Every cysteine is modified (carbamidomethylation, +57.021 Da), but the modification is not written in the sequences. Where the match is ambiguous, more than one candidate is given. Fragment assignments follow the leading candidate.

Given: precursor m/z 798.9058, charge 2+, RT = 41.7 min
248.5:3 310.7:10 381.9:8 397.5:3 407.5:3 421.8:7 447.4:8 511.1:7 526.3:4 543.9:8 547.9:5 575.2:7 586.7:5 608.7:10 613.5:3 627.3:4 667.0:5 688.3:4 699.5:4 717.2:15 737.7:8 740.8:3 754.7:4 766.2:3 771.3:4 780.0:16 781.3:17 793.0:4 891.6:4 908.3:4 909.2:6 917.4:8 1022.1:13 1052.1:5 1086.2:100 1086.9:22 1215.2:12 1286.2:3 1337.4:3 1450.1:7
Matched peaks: 310.7 is b2 | 381.9 is b3 | 511.1 is b4 | 543.9 is y10²⁺ | 575.2 is y5 | 608.7 is y11²⁺ | 688.3 is y6 | 717.2 is y13²⁺ | 766.2 is a7 | 909.2 is b8 | 1022.1 is b9 | 1086.2 is y10 | 1215.2 is y11 | 1337.4 is b12
Possible identities:
  YFAEPGEDIPAFIK | firm
Modified residues: none; Monoisotopic mass: 1595.7872 Da; Error: +6.2 ppm; Intensity explained: 56%; Bond coverage: 7 of 13; Organism: Trichococcus patagoniensis; Observed mass: 1595.797 Da

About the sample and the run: In terms of species, the sample is from Trichococcus patagoniensis. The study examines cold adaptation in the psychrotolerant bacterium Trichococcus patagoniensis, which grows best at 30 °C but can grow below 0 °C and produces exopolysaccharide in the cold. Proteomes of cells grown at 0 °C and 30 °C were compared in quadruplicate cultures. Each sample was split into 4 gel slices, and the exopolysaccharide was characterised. Experimental condition: strain: DSM 18806T; material: cells; treatment: growth at 0 °C; extract: French press lysate, in-gel tryptic digest; fraction: gel slice a. Digest: trypsin. Acquired on LTQ Orbitrap with CID. Fragment tolerance: 0.5 m/z.